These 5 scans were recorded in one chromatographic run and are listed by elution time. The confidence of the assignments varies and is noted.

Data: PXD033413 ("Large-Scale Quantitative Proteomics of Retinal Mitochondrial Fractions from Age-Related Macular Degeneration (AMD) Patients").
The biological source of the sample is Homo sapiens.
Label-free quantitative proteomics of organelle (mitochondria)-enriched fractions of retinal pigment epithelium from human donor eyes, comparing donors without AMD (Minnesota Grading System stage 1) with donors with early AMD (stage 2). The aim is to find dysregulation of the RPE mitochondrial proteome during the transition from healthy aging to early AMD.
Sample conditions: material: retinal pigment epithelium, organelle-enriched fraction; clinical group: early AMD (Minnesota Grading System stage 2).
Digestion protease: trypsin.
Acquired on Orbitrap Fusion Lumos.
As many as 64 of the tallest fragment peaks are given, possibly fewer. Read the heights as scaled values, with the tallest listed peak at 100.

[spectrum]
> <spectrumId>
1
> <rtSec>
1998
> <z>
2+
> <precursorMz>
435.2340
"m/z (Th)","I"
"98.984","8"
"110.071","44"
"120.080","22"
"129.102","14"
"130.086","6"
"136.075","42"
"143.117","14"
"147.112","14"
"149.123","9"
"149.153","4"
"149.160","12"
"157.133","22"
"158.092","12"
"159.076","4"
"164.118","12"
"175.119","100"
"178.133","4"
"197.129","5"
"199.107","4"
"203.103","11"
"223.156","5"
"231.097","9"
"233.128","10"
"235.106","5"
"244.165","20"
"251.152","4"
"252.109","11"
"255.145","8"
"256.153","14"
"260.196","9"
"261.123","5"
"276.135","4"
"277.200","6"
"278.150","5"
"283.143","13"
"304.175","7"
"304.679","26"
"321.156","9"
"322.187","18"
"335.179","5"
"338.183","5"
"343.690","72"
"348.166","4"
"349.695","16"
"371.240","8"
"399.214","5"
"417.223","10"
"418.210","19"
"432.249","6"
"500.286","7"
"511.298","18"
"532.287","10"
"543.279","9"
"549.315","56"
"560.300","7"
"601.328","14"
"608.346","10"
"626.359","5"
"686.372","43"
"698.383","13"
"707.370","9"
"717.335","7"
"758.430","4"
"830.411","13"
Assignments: none
Possible peptides: no reliable match
Precursor neutral mass: 868.453 Da

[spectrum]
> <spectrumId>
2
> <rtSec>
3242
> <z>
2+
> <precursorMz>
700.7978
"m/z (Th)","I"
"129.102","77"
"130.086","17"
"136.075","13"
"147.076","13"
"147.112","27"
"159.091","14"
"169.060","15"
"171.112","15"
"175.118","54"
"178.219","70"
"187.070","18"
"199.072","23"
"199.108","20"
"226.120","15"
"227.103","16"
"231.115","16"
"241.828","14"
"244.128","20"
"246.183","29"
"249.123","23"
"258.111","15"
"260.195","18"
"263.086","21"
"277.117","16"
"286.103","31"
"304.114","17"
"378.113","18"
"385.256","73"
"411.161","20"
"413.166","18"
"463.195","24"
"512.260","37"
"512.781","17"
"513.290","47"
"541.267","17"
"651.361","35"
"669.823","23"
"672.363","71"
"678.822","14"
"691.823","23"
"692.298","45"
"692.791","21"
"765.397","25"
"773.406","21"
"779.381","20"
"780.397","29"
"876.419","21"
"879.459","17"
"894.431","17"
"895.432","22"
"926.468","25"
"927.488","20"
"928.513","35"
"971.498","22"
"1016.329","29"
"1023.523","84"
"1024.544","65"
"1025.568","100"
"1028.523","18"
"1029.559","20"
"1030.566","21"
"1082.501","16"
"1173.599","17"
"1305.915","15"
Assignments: none
Possible peptides: no peptide assigned
Precursor neutral mass: 1399.581 Da

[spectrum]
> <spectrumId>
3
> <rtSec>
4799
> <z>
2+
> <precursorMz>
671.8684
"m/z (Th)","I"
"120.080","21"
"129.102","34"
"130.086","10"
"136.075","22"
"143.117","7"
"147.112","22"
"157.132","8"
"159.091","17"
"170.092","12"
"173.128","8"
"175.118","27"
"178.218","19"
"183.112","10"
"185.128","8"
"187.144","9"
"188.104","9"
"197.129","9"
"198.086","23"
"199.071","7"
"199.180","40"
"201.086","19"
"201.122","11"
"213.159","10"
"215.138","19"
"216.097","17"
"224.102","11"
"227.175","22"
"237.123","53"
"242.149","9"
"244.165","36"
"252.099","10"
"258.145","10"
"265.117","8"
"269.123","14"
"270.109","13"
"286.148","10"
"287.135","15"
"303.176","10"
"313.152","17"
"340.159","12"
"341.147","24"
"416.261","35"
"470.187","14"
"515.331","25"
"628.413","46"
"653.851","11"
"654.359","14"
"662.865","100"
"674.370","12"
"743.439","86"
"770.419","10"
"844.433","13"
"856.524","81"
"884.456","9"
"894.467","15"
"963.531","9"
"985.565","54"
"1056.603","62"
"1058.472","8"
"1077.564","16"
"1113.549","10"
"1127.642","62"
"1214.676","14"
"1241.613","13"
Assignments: none
Possible peptides: not identified
Precursor neutral mass: 1341.722 Da

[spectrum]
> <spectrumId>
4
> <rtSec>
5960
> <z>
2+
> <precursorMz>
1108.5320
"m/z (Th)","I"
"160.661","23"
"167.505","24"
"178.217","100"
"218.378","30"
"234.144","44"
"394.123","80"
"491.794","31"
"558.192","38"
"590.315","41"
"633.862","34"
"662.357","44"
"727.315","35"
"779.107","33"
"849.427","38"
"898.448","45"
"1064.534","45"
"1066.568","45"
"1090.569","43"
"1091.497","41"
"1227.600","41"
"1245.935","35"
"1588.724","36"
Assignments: none
Possible peptides: no confident match
Precursor neutral mass: 2215.049 Da

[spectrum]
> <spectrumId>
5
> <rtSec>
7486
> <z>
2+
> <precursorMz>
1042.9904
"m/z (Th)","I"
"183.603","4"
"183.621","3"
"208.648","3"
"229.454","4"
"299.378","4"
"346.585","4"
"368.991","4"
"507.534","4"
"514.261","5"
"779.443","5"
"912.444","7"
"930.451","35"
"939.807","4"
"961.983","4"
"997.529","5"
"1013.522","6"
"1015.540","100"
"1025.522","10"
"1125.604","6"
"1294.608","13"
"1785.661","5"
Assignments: none
Possible peptides: none found
Precursor neutral mass: 2083.966 Da